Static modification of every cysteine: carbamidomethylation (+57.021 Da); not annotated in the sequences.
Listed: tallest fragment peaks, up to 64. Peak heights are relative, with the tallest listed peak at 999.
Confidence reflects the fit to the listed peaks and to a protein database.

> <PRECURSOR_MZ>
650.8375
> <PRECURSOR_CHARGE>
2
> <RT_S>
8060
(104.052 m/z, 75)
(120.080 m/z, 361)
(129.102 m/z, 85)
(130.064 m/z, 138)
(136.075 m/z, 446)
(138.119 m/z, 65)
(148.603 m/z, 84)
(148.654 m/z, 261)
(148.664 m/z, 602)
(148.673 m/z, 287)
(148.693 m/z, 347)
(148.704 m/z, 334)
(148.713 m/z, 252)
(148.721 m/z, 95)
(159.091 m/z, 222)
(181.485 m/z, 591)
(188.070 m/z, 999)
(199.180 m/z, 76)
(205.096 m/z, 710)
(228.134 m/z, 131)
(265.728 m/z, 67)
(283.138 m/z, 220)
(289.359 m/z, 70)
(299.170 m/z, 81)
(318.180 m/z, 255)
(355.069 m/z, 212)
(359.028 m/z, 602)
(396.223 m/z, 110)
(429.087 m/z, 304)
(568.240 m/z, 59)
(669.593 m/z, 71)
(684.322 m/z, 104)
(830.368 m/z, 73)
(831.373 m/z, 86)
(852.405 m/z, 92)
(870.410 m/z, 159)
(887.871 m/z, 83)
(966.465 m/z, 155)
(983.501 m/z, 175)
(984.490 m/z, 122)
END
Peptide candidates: {"VGAVAGNDWLIW": 0.90}
Modified residues: none; Formula: C62H89N15O16; Theoretical neutral mass: 1299.6612 Da; Bond coverage: 5 of 11; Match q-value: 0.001; Protein match: Nucleoporin Nup37 (NUP37, Q8NFH4); Location: 224-235; Observed mass: 1299.660 Da; Residues whose order the peaks leave open: V1-A3, V4-D8
Peak annotations:
129.102 → a2+
159.091 → immonium W
205.096 → y1+
228.134 → b3+
299.170 → internal GAVA
318.180 → y2+
684.322 → b8+
852.405 → b9-H2O+
870.410 → b9+
966.465 → b10-NH3+
983.501 → b10+

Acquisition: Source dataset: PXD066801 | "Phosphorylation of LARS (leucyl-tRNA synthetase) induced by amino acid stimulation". Source species: Homo sapiens. Conditions of this sample: strain: HEK293T; material: cells; genotype: overexpression of FLAG-tagged LARS; extract: anti-FLAG affinity purification, in-gel digest of LARS band. Peptides were produced with trypsin as the protease. Note that the instrument was Orbitrap Eclipse.